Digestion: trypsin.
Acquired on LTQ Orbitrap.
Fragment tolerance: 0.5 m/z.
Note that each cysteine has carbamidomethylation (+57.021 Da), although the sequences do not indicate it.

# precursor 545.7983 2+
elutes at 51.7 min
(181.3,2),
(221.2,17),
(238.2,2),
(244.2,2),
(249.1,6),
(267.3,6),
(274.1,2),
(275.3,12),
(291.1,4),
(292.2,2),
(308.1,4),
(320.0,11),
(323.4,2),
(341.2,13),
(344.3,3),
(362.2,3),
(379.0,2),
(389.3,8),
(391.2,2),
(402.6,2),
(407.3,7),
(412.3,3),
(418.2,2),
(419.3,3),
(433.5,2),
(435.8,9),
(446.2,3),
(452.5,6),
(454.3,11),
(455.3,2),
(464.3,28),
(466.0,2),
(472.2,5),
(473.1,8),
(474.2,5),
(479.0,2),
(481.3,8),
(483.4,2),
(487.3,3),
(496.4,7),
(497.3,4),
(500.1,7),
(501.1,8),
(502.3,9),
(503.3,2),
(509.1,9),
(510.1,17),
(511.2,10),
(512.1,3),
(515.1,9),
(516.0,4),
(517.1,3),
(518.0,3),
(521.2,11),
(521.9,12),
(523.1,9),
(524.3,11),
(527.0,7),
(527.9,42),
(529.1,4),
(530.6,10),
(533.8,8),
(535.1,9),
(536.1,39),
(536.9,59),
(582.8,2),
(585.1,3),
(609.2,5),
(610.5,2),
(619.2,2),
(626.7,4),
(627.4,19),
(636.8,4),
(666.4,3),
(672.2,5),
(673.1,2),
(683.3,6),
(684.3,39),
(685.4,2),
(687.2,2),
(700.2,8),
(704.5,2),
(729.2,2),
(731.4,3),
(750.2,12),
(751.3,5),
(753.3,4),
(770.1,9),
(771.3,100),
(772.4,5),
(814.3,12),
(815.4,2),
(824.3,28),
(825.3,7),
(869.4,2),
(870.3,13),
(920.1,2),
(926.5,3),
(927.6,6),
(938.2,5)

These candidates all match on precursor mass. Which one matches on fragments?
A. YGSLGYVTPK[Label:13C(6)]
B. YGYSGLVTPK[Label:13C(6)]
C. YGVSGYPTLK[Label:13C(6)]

C. The counts of b and y ions that match are 7 for A, 7 for B and 12 for C.

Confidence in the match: high
Interpreted peaks: 221.2 b2+, 320.0 b3+, 389.3 b4-H2O+, 407.3 b4+, 435.8 y8++, 464.3 y4+ or b5+, 536.9 prec-H2O++, 627.4 y5+ or b6+, 666.4 y6-H2O+, 684.3 y6+, 685.4 y6+ iso1, 771.3 y7+, 772.4 y7+ iso1, 870.3 y8+